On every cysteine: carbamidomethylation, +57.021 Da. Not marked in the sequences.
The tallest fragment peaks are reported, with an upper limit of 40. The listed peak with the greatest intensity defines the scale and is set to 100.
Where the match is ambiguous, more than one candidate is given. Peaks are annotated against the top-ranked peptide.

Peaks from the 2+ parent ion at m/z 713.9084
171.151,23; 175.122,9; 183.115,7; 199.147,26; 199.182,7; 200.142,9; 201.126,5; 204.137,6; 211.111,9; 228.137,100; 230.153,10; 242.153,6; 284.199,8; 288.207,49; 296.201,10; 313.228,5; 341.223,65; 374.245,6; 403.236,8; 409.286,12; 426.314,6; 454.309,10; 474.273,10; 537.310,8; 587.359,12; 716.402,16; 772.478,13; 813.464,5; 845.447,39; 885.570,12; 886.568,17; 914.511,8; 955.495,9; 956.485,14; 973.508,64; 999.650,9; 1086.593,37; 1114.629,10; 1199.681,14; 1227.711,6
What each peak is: 175.122 = y_1; 288.207 = y_2; 403.236 = y_3; 474.273 = y_4; 587.359 = y_5; 716.402 = y_6; 845.447 = y_7; 973.508 = y_8; 1086.593 = y_9; 1199.681 = y_10; 228.137 = b_2; 341.223 = b_3; 454.309 = b_4; 955.495 = y_8-H2O; 956.485 = y_8-NH3; 211.111 = b_2-NH3; 200.142 = a_2; 313.228 = a_3; 426.314 = a_4; 242.153 = internal LQ
Putative IDs:
* LNLLQEELADLR	high, 99%
PTMs: none
Formula: C62H107N17O21
Monoisotopic mass: 1425.7827 Da
Precursor error: +13.7 ppm
Bond coverage: 10 of 11
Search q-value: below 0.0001
Observed mass: 1425.802 Da
Order not fixed by the main ion series: L1-N2
Apparently also in the isolation window: VVISLTYIYGIGK (2+), giving 199.147 = b_2; 204.137 = y_2; 374.245 = y_4; 537.310 = y_5; 813.464 = y_7; 914.511 = y_8; 1114.629 = y_10; 1227.711 = y_11

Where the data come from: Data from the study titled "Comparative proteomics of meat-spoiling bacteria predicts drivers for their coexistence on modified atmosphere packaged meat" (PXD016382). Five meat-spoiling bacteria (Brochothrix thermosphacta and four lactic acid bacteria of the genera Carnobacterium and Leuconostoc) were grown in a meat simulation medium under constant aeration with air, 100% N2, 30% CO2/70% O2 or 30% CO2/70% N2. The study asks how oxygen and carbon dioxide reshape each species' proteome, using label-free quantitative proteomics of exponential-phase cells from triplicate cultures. Conditions of this sample: material: bacterial cells; medium: meat simulation medium; time: exponential growth phase. Cleaved with trypsin. Setup: Q Exactive HF-X, HCD.